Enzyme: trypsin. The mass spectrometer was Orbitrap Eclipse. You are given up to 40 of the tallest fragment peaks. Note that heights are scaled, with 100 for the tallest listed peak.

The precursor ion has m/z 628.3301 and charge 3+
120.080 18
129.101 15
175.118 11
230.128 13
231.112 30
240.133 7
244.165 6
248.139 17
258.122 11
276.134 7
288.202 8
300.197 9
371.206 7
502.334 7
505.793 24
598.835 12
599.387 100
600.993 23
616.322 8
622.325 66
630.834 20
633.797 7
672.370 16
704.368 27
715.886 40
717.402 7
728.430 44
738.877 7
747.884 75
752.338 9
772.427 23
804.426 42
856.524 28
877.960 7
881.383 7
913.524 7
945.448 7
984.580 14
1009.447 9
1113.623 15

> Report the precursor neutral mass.
In daltons, 1881.968, from (m/z − 1.00728) × 3.

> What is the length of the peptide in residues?
The peptide has 15 residues.

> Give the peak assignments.
- 175.118: y1 +R
- 288.202: y2 +L
- 502.334: y4 +TI
- 599.387: y5 +P
- 300.197: y5++
- 728.430: y6 +E
- 856.524: y7 +K
- 984.580: y8 +Q
- 1113.623: y9 +E
- 630.834: y10++ +M[+15.9949]
- 704.368: y11++ +F
- 747.884: y12++ +S
- 804.426: y13++ +L
- 877.960: y14++ +F
- 276.134: b2 +QF
- 598.835: y10-CH4SO++
- 672.370: y11-CH4SO++
- 715.886: y12-CH4SO++
- 738.877: y12-H2O++
- 772.427: y13-CH4SO++
- 258.122: b2-H2O
- 371.206: b3-H2O
- 752.338: b6-H2O
- 881.383: b7-H2O
- 1009.447: b8-H2O
- 633.797: b10-H2O++
- 248.139: a2
- 622.325: p-H2O+++
- 120.080: immonium F

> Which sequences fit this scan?
QFLSFM[+15.9949]EQKEPTILR (prob. 0.99)

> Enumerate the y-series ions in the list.
y1, y2, y4, y5, y6, y7, y8, y9, y10, y11, y12, y13 and y14.

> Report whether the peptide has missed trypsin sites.
Yes: after K9 (1 in all).